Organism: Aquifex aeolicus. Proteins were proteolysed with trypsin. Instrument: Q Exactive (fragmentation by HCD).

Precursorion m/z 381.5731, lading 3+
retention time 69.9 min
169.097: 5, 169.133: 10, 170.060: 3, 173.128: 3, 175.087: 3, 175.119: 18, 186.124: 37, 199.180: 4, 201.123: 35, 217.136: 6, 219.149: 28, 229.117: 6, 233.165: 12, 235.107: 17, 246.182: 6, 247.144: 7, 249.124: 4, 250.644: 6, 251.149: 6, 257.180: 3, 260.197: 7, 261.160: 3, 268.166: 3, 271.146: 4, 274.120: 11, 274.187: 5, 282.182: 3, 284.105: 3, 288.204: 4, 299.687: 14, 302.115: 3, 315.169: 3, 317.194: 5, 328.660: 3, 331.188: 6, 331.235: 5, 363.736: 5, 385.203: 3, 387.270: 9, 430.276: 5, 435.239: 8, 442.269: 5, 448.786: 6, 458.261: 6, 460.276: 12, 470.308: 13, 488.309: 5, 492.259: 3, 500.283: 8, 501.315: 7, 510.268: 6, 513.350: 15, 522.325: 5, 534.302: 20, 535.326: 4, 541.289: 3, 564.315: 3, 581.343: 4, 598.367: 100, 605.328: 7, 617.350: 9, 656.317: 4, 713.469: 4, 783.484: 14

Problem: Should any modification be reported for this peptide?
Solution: No, none to report.

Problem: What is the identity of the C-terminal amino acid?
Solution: R, arginine.

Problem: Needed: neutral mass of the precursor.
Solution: Taking the proton mass 1.00728 off the m/z and then multiplying by 3 gives 1141.697 Da.

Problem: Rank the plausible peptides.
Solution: VFLGKPALAAR - confident, 99%

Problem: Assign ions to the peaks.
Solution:
175.119 → y1
317.194 → y3
430.276 → y4
501.315 → y5
598.367 → y6
299.687 → y6 2+
363.736 → y7 2+
783.484 → y8
448.786 → y9 2+
522.325 → y10 2+
247.144 → b2
581.343 → y6-NH3
219.149 → a2
282.182 → int. PAL

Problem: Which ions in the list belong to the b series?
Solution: b2.